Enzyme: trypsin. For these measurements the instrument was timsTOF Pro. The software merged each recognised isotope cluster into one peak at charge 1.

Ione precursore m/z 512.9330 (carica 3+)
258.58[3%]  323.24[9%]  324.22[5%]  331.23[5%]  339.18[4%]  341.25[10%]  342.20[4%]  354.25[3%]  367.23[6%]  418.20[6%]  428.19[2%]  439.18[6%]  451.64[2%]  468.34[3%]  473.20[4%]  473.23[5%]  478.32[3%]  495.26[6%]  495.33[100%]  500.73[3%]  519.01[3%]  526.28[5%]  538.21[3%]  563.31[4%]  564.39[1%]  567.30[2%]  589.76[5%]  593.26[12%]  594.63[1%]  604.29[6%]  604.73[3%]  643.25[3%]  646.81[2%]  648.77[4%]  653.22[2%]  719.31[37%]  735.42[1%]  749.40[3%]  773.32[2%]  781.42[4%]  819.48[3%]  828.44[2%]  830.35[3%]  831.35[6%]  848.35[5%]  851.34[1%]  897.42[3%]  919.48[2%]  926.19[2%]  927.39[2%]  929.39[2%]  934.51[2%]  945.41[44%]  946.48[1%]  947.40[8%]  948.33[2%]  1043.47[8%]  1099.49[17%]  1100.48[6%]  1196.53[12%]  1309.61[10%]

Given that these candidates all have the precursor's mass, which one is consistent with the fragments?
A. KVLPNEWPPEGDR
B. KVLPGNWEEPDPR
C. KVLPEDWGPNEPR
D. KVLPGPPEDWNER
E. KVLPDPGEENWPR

Answer: D (KVLPGPPEDWNER).

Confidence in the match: 99%
Labelled peaks:
| m/z | ion |
|---|---|
| 418.20 | y3 +NER |
| 604.29 | y4 +W |
| 719.31 | y5 +D |
| 848.35 | y6 +E |
| 945.41 | y7 +P |
| 473.20 | y7++ |
| 1099.49 | y9 +GP |
| 1196.53 | y10 +P |
| 1309.61 | y11 +L |
| 341.25 | b3 +KVL |
| 495.33 | b5 +PG |
| 830.35 | y6-H2O |
| 927.39 | y7-H2O |
| 589.76 | y10-H2O++ |
| 646.81 | y11-NH3++ |
| 323.24 | b3-H2O |
| 367.23 | internal-VLPG |
| 439.18 | internal-PPED |
| 593.26 | internal-PGPPED |